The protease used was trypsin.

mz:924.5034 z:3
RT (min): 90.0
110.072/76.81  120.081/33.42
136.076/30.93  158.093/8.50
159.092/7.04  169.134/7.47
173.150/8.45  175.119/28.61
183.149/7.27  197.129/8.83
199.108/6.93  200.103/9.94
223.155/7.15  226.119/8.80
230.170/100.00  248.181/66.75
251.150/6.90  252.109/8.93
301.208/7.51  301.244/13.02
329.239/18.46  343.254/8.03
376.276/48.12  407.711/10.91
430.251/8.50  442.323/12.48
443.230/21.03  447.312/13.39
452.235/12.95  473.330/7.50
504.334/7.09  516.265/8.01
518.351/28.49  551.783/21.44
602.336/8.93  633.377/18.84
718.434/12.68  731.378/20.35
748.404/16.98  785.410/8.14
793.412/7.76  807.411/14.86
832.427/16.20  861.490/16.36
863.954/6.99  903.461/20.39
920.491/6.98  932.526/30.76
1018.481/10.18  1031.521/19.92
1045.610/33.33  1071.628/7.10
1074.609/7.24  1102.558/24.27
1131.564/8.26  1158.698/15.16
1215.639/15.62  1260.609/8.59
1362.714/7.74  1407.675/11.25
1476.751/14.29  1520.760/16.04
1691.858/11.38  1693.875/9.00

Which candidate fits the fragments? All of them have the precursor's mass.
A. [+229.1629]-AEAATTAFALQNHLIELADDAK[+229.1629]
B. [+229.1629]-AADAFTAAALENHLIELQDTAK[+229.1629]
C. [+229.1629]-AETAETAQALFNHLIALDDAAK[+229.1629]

[+229.1629]-AETAETAQALFNHLIALDDAAK[+229.1629], candidate C. The matched b and y ions number 6 for A, 3 for B and 23 for C.

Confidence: 99%
Labelled peaks: imm(H) = 110.072; imm(F) = 120.081; int(AQ) = 200.103; int(HL-CO) = 223.155; cleaved tag = 230.170; int(HL) = 251.150; int(NH) = 252.109; b1 = 301.208; y1 = 376.276; b2 = 430.251; y2 = 447.312; y3 = 518.351; b4 = 602.336; y4 = 633.377; b5 = 731.378; y5 = 748.404; b13++ = 807.411; b6 = 832.427; y6 = 861.490; b14++ = 863.954; b7 = 903.461; b15++ = 920.491; y7 = 932.526; b8 = 1031.521; y8 = 1045.610; b9 = 1102.558; y9 = 1158.698; b10 = 1215.639; b11 = 1362.714; b12 = 1476.751